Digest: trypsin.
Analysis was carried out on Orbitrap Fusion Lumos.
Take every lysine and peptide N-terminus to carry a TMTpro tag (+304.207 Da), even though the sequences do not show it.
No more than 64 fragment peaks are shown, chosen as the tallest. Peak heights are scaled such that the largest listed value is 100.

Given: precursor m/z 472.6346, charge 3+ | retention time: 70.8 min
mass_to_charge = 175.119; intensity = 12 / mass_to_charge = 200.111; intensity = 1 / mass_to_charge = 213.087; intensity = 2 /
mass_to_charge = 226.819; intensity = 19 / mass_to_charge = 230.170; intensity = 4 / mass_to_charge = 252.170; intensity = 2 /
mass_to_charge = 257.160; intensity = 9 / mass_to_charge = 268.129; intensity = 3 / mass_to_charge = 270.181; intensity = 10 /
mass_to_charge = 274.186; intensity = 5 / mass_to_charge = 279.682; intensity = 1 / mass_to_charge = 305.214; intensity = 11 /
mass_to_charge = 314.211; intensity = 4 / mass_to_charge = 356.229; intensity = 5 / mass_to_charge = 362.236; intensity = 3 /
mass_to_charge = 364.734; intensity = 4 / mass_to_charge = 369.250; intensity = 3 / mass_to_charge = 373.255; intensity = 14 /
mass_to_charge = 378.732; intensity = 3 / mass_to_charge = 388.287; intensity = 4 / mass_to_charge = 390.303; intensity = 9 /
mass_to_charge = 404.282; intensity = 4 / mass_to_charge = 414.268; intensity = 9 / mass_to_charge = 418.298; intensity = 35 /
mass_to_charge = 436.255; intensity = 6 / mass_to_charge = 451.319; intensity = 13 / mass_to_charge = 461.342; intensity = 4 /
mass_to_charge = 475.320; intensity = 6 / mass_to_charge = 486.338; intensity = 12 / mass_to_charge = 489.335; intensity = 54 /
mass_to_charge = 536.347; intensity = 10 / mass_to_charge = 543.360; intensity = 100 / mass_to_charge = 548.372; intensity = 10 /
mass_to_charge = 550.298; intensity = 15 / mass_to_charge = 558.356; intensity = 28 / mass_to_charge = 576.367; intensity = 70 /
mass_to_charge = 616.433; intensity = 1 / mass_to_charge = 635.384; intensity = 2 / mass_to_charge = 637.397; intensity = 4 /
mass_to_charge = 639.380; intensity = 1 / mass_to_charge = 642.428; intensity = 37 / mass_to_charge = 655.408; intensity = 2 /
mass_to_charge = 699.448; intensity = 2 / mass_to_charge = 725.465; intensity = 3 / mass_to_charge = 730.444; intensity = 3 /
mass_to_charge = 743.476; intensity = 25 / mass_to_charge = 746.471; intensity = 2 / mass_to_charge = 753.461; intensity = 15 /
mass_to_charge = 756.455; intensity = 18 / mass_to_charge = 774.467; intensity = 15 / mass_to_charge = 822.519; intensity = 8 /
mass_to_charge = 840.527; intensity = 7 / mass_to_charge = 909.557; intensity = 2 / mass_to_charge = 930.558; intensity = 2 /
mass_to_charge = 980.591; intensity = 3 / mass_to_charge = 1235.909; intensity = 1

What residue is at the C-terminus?
R = arginine.

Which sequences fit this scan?
1. LASPTVGLVVR: very strong

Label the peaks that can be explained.
| m/z | ion |
|---|---|
| 175.119 | y1 |
| 257.160 | y2-NH3 |
| 270.181 | int. VGL |
| 274.186 | y2 |
| 305.214 | tag ion |
| 356.229 | y3-NH3 |
| 369.250 | int. VGLV |
| 373.255 | y3 |
| 390.303 | a1 |
| 418.298 | b1 |
| 461.342 | a2 |
| 486.338 | y4 |
| 489.335 | b2 |
| 543.360 | y5 |
| 548.372 | a3 |
| 558.356 | b3-H2O |
| 576.367 | b3 |
| 642.428 | y6 |
| 655.408 | b4-H2O |
| 725.465 | y7-H2O |
| 743.476 | y7 |
| 746.471 | a5 |
| 756.455 | b5-H2O |
| 774.467 | b5 |
| 822.519 | y8-H2O |
| 840.527 | y8 |
| 909.557 | y9-H2O |
| 930.558 | b7 |
| 980.591 | y10-H2O |

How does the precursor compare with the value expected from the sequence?
The calculated value is m/z 472.6350, and the resulting error is -0.9 ppm.

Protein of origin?
PorV/PorQ family protein (Bd3145, Q6MIL0), residues 248 to 258.

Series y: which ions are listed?
y1, y2, y3, y4, y5, y6, y7 and y8.

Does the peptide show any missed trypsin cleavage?
There are none.